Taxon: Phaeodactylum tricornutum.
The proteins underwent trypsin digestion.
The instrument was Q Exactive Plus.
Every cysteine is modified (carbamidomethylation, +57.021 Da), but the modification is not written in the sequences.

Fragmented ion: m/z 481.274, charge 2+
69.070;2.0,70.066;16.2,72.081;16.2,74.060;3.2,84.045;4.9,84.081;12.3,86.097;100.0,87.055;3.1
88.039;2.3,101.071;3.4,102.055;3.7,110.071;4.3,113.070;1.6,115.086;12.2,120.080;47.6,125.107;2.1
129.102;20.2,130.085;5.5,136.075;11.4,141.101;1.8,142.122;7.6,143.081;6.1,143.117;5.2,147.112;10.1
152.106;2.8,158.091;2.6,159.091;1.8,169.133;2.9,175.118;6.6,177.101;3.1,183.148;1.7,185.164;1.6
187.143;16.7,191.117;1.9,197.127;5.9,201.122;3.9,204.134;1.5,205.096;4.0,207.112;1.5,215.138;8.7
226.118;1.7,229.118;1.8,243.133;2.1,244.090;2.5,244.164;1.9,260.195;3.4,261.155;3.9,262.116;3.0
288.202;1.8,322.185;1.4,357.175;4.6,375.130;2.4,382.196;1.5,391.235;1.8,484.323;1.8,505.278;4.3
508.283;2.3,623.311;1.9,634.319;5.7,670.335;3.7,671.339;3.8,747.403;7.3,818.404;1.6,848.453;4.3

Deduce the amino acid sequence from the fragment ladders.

The neutral mass of the precursor (m/z 481.274, 2+) is 960.533 Da.

With water plus a proton (19.018) as the starting point, the y ladder from the C-terminus reads:
y1 147.112: +128.094 = K
y2 260.195: +113.083 = L/I
y3 391.235: +131.040 = M
y4 505.278: +114.043 = N
y5 634.319: +129.041 = E
y6 747.403: +113.084 = L/I
y7 848.453: +101.050 = T
Beyond the last y ion, up to the whole peptide (MH+): 113.09 = L/I

The match is LTIENMLK (calculated mass 960.531 Da). The masses do not tell L from I, so that choice is not read from the ladders.

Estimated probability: 99%
Fragment annotation:
- 147.112: y1
- 260.195: y2
- 391.235: y3
- 505.278: y4
- 634.319: y5
- 747.403: y6
- 848.453: y7
- 215.138: b2
- 129.102: y1-H2O
- 130.085: y1-NH3
- 197.127: b2-H2O
- 187.143: a2
- 357.175: int. IEN
- 375.130: int. ENM
- 74.060: immonium T
- 84.045: immonium E-H2O
- 84.081: immonium K-NH3
- 86.097: immonium L/I
- 87.055: immonium N
- 102.055: immonium E